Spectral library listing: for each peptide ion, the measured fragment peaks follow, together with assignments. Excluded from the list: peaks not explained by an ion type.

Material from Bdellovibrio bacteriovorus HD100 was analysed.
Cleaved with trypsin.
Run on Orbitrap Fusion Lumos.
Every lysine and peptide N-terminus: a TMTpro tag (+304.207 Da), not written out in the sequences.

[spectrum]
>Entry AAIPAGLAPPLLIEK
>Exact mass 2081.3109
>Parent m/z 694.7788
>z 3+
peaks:
211.14[6.8] (internal IP)
226.12[10.2] (internal PAG)
227.17[1.1] (internal LL)
305.21[3.5] (cleaved tag)
308.20[18.6] (internal PPL)
324.23[8.1] (internal PLL)
376.25[8.8] (b1+)
410.24[2.7] (internal PAGLA)
419.29[1.2] (a2+)
421.28[18.8] (internal PPLL)
447.29[36.7] (b2+)
451.32[22.8] (y1+)
532.38[9.0] (a3+)
534.36[7.4] (internal PPLLI)
557.36[68.0] (y7++)
560.37[100.0] (b3+)
580.36[31.6] (y2+)
663.40[4.6] (internal PPLLIE)
728.46[6.1] (b5+)
785.48[40.6] (b6+)
806.53[17.3] (y4+)
870.57[3.1] (a7+)
898.57[14.0] (b7+)
919.61[5.1] (y5+)
941.61[2.4] (a8+)
969.60[22.2] (b8+)
1016.67[12.3] (y6+)
1113.72[13.4] (y7+)
Estimated confidence: 99%